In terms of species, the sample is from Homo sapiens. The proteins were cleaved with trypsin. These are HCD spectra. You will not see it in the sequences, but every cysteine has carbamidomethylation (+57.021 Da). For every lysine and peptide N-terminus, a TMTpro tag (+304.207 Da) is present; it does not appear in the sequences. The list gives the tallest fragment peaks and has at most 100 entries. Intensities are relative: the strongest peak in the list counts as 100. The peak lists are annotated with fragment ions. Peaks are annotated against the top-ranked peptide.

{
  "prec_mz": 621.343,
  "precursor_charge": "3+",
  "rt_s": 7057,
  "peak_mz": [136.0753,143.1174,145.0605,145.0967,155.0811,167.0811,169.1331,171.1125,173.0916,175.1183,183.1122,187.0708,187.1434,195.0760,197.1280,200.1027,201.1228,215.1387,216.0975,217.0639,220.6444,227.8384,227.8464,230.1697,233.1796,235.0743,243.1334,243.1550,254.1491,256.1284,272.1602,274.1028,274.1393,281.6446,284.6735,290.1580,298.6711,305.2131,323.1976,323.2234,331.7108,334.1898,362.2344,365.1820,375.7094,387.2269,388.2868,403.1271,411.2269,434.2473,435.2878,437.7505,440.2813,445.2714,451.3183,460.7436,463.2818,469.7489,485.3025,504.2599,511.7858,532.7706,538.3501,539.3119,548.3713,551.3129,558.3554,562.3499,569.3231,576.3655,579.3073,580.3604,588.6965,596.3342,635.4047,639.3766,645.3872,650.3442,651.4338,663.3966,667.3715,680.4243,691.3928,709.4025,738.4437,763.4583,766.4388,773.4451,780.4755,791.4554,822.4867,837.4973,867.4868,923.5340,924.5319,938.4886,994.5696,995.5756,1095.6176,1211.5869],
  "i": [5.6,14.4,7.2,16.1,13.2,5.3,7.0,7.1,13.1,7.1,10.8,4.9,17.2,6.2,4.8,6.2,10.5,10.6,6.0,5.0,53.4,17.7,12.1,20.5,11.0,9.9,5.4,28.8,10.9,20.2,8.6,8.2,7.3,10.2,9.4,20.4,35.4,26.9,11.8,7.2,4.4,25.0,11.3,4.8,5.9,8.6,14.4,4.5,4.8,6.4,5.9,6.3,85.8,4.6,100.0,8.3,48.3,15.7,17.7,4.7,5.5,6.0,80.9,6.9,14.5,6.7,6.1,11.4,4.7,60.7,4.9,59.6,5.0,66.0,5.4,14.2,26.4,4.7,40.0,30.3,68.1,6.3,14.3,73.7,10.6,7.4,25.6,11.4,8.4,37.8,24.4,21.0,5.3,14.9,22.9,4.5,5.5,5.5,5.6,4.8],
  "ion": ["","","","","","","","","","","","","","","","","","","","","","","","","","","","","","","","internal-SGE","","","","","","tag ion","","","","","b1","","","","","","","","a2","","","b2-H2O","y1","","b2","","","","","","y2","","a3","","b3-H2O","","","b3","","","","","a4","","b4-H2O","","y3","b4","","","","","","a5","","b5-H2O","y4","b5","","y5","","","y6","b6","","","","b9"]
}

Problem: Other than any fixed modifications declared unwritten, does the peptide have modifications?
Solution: Yes, the peptide bears oxidation on M6.

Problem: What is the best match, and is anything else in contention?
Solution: GTLSQM[Oxidation]SGELSK (firm, 99%)

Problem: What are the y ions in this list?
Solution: y1, y2, y3, y4, y5 and y6.

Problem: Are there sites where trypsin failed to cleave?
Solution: No.

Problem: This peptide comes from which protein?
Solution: Histone-lysine N-methyltransferase SETDB1 (SETDB1, Q15047), residues 183 to 194.